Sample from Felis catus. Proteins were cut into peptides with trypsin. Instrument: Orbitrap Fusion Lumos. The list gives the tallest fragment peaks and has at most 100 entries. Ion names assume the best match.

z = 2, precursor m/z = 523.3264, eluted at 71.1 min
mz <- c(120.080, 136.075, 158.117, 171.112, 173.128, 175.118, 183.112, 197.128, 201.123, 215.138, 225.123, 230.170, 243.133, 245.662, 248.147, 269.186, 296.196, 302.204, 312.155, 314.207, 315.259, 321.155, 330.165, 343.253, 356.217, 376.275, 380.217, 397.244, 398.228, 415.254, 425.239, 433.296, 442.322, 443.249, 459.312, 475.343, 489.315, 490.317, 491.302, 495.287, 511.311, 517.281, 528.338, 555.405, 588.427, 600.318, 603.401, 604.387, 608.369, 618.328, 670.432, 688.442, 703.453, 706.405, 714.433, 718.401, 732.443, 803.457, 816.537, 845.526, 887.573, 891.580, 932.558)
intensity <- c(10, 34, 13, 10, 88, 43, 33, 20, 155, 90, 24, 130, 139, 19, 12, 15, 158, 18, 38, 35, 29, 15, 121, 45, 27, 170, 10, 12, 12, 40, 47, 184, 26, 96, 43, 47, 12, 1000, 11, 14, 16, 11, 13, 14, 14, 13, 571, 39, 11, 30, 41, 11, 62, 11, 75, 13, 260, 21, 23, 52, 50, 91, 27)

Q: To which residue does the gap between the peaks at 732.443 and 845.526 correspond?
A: Observed 113.083, residue mass 113.084, matched to leucine or isoleucine (L/I).

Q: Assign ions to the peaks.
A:
* 376.275 = y1 +K(tmt)
* 433.296 = y2 +G
* 490.317 = y3 +G
* 603.401 = y4 +L
* 302.204 = y4++
* 732.443 = y5 +E
* 845.526 = y6 +L
* 932.558 = y7 +S
* 201.123 = b2 +LS
* 314.207 = b3 +L
* 443.249 = b4 +E
* 714.433 = y5-H2O
* 183.112 = b2-H2O
* 296.196 = b3-H2O
* 425.239 = b4-H2O
* 173.128 = a2
* 415.254 = a4
* 171.112 = internal LG
* 215.138 = internal LE-CO
* 225.123 = internal LE-H2O
* 243.133 = internal LE
* 312.155 = internal SLE-H2O
* 330.165 = internal SLE
* 356.217 = internal LEL
* 230.170 = cleaved tag

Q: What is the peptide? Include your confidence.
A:
  LSLELGGK(tmt) - 0.99